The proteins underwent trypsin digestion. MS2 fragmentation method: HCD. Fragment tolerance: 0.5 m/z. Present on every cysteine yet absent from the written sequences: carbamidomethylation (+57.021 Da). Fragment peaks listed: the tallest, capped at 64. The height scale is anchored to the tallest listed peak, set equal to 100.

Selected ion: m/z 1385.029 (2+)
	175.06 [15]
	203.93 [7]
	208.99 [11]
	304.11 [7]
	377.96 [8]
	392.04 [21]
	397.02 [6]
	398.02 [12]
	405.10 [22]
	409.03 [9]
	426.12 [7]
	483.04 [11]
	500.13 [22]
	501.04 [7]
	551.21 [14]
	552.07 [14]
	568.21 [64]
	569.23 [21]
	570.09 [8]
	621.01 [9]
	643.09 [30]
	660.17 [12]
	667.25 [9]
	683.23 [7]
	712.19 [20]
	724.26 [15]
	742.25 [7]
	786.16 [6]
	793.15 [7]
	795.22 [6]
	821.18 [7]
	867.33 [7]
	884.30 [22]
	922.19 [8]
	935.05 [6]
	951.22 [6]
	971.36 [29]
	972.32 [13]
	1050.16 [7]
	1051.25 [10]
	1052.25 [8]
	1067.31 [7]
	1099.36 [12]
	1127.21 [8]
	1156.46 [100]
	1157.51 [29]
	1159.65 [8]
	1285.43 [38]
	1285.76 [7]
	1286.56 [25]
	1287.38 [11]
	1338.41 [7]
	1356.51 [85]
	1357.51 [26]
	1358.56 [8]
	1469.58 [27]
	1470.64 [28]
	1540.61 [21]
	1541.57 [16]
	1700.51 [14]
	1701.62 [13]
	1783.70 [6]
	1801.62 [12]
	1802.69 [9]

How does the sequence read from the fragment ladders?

At charge 2+, a precursor m/z of 1385.029 gives a neutral mass of 2768.043 Da.

y ladder, starting at 19.018 for water plus a proton, read from the C-terminus:
y1 175.06: +156.04 = R
y2 304.11: +129.05 = E
y3 405.10: +100.99 = T
y4 568.21: +163.11 = Y
y5 667.25: +99.04 = V
y6 724.26: +57.01 = G
y7 884.30: +160.04 = C(+57.02)
y8 971.36: +87.06 = S
y9 1099.36: +128.00 = K/Q
y10 1156.46: +57.10 = G
y11 1285.43: +128.97 = E
y12 1356.51: +71.08 = A
y13 1469.58: +113.07 = L/I
y14 1540.61: +71.03 = A
y15 1700.51: +159.90 = C(+57.02)
y16 1801.62: +101.11 = T
Remainder from the last y ion to MH+: 967.43 = residues left unassigned

In the b series, reading runs from the N-terminus and begins at a proton (1.007):
b? 501.04: +500.03 = residues left unassigned
b? 821.18: +320.14 = maybe C(+57.02) + C(+57.02)

The complement of y 1801.62 lies 147.26 from b 821.18: maybe F, or M(+15.99)

Partial sequence: <500.03><320.14><147.26>TCALAEG(K/Q)SCGVYTER. Leu and Ile weigh the same, so both are written L.

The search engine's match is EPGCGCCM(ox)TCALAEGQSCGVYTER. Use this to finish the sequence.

500.03 = EPGC(cam)G (calculated 500.169)
320.14 = C(cam)C(cam) (calculated 320.061)
147.26 = M(ox) (calculated 147.035)
The whole peptide comes to 2768.043 Da, against 2768.043 measured.

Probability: 99%
Peak assignments: 175.06 is y1 +R, 304.11 is y2 +E, 405.10 is y3 +T, 568.21 is y4 +Y, 667.25 is y5 +V, 724.26 is y6 +G, 884.30 is y7 +C, 971.36 is y8 +S, 1099.36 is y9 +Q, 1156.46 is y10 +G, 1285.43 is y11 +E, 1356.51 is y12 +A, 1469.58 is y13 +L, 1540.61 is y14 +A, 1700.51 is y15 +C, 1801.62 is y16 +T, 501.04 is b5, 821.18 is b7 +CC, 551.21 is y4-NH3, 867.33 is y7-NH3, 1338.41 is y12-H2O, 1783.70 is y16-H2O, 208.99 is b2-H2O, 426.12 is b4-H2O, 483.04 is b5-H2O, 643.09 is b6-H2O, 951.22 is b8-NH3, 1051.25 is b9-H2O, 793.15 is a7, 569.23 is y4 M+1, 972.32 is y8 M+1, 1157.51 is y10 M+1, 1357.51 is y12 M+1, 1470.64 is y13 M+1, 1541.57 is y14 M+1, 1701.62 is y15 M+1, 1802.69 is y16 M+1